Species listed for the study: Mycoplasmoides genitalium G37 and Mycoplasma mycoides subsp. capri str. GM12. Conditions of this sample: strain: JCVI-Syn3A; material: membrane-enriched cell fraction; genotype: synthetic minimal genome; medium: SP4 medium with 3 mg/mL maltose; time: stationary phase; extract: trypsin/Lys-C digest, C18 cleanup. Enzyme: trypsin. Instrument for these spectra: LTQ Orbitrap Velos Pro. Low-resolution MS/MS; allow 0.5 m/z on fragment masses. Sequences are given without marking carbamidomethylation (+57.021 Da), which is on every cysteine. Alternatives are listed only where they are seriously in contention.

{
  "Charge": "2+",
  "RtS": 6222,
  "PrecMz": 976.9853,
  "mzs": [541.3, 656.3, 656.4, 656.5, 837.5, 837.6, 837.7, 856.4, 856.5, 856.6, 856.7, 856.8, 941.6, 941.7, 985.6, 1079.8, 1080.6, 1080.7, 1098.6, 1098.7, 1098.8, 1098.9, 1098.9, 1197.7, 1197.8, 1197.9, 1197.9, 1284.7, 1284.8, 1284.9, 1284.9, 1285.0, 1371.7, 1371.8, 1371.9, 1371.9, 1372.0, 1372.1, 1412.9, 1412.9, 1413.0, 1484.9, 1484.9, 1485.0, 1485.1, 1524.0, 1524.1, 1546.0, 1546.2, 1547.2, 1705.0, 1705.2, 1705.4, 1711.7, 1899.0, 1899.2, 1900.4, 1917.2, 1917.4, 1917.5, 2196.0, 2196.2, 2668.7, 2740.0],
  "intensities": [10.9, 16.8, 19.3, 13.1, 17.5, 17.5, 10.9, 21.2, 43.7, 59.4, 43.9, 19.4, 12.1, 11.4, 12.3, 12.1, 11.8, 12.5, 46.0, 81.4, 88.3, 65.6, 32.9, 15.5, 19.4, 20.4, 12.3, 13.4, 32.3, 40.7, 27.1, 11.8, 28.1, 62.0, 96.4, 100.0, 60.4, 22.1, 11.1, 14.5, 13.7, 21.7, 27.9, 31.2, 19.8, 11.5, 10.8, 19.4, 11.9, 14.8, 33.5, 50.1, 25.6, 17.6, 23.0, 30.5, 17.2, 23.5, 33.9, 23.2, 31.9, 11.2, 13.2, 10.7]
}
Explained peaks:
mz,ion
541.3,y4
656.4,y5
856.6,y7
985.6,y8
1098.8,y9
1197.9,y10
1284.9,y11
1371.9,y12
1485.0,y13
1705.2,y15
1412.9,b13
1080.7,y9-H2O
837.6,b8-H2O
1079.8,b10-H2O
1524.0,b14-NH3
Candidate peptides:
1) TFGYISSVIESLDQEHK (90%)
PTMs: none
Calculated monoisotopic mass: 1951.9527 Da
Precursor mass error: +1.7 ppm
Backbone bonds with an ion: 10 of 16
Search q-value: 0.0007
Protein: Amidase family protein (TS59_0837, A0AAE2EI44)
Position in protein: 257-273
Observed mass: 1951.956 Da